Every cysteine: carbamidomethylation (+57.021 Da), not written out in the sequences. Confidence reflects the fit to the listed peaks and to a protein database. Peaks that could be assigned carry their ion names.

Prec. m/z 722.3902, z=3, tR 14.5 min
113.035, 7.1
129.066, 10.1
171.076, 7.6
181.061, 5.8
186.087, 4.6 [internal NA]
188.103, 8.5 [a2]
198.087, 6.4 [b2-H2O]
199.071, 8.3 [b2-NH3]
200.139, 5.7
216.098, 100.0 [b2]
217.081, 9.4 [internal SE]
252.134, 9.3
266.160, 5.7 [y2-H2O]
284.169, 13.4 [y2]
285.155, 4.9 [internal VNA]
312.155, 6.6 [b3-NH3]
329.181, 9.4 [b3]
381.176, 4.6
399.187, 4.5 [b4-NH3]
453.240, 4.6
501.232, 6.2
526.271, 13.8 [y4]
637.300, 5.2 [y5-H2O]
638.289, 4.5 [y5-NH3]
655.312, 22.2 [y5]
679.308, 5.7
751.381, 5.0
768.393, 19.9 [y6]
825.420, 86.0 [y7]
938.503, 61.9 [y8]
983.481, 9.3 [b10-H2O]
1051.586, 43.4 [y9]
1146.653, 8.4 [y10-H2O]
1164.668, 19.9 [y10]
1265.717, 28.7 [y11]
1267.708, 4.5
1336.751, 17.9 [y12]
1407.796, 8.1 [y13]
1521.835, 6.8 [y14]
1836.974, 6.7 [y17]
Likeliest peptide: TNISEVNAATLLLGIENQHK
Confidence in the match: 99%
Error: -0.0 ppm; Share of listed intensity explained: 88%; Cleavages seen: 14 of 19; Precursor neutral mass: 2164.149 Da

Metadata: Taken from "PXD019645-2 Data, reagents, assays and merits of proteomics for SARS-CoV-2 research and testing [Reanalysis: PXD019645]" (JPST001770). Proteins were cut into peptides with trypsin. Spectra were acquired on Orbitrap Fusion Lumos.